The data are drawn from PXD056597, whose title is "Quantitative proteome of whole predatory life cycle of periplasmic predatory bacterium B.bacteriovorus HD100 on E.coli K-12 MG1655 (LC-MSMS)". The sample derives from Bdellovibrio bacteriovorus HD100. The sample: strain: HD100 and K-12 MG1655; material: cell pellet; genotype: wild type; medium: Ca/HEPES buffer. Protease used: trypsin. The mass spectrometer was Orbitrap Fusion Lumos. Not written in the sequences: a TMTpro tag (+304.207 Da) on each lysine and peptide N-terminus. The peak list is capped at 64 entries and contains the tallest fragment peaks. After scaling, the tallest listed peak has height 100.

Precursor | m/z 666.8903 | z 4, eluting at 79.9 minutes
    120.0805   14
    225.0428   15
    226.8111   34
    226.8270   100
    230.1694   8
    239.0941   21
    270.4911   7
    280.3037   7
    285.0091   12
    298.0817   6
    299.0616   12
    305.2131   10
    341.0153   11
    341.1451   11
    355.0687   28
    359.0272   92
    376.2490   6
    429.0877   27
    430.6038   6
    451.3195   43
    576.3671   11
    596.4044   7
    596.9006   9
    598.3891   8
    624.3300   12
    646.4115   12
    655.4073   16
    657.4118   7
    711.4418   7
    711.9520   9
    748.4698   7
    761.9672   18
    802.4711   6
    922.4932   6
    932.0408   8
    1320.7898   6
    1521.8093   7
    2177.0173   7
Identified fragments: 451.3195 -> y1 | 598.3891 -> y2 | 655.4073 -> y3 | 802.4711 -> y4 | 646.4115 -> b3 | 596.4044 -> b5(2+) | 711.4418 -> b7(2+) | 761.9672 -> b8(2+) | 932.0408 -> b11(2+) | 341.1451 -> int PNE | 120.0805 -> Imm-F | 305.2131 -> whole tag | 596.9006 -> b5(2+)+i
Peptide: ELVLKTETPNEFGFK - 99%
Chemical formula: C105[13C]21H201N21[15N]6O34
From protein: Phenol 2-monooxygenase (Bd2437, Q6MKF7)
Taxon: Bdellovibrio bacteriovorus